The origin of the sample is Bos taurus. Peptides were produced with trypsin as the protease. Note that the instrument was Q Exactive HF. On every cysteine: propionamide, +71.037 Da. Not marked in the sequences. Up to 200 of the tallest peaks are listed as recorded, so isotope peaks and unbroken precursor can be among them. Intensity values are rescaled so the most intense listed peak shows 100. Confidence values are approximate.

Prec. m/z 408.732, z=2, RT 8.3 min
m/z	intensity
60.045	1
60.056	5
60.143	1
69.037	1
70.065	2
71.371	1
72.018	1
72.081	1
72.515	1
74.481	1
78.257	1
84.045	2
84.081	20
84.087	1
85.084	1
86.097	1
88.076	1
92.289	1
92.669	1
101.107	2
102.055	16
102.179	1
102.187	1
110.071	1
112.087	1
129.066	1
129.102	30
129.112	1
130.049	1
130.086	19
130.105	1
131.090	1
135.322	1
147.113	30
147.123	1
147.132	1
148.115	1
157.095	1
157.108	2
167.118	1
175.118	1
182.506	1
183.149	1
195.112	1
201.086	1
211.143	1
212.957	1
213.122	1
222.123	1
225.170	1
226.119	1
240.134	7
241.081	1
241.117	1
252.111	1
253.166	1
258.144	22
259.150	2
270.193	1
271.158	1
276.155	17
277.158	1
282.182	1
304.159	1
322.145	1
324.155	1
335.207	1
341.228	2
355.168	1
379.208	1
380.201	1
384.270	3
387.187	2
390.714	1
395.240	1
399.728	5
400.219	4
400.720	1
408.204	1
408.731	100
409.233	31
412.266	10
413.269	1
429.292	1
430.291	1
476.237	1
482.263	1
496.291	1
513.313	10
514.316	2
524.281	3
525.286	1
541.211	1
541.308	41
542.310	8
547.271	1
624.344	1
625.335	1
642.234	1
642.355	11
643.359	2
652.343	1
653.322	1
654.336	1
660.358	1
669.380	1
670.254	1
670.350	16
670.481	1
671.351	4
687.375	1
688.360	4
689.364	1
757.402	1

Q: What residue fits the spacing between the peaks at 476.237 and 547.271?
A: The gap comes to 71.034. The residue that fits is alanine (A), residue mass 71.037.

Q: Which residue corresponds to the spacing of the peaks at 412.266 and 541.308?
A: The observed gap, 129.042, agrees with the residue mass of glutamate (E), 129.043.

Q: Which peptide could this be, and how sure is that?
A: RLAAEEK
Estimated confidence: very high
Not ruled out: none found

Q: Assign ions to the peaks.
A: 408.731 (prec++); 541.308 (b(5)); 409.233 (prec++ isotope); 129.102 (y(1)-H2O); 147.113 (y(1)); 258.144 (y(2)-H2O); 84.081 (imm. K-NH3); 130.086 (y(1)-NH3); 276.155 (y(2)); 670.350 (b(6)); 102.055 (imm. E); 642.355 (a(6)); 412.266 (b(4)); 513.313 (a(5)); 542.310 (b(5) isotope); 399.728 (prec-H2O++); 671.351 (b(6) isotope); 400.219 (prec-NH3++); 524.281 (b(5)-NH3); 384.270 (a(4)); 101.107 (imm. K); 341.228 (b(3)); 84.045 (imm. E-H2O); 643.359 (a(6) isotope); 514.316 (a(5) isotope); 259.150 (y(2)-H2O isotope); 387.187 (y(3)-H2O); 277.158 (y(2) isotope); 112.087 (imm. R-NH3); 148.115 (y(1) isotope); 86.097 (imm. L/I); 395.240 (b(4)-NH3); 653.322 (b(6)-NH3); 400.720 (prec-NH3++ isotope); 547.271 (y(5)); 413.269 (b(4) isotope); 270.193 (b(2)); 652.343 (b(6)-H2O); 131.090 (y(1)-NH3 isotope); 660.358 (y(6)); 476.237 (y(4)); 271.158 (b(5)++); 525.286 (b(5)-NH3 isotope); 253.166 (b(2)-NH3); 201.086 (internal-AE); 129.112 (a(1)); 85.084 (imm. K-NH3 isotope)

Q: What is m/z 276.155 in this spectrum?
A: The peak at m/z 276.155 comes from y(2), that is, the last 2 residues (EK), charge 1+.

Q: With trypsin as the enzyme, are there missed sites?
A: Missed sites: 1, after R1.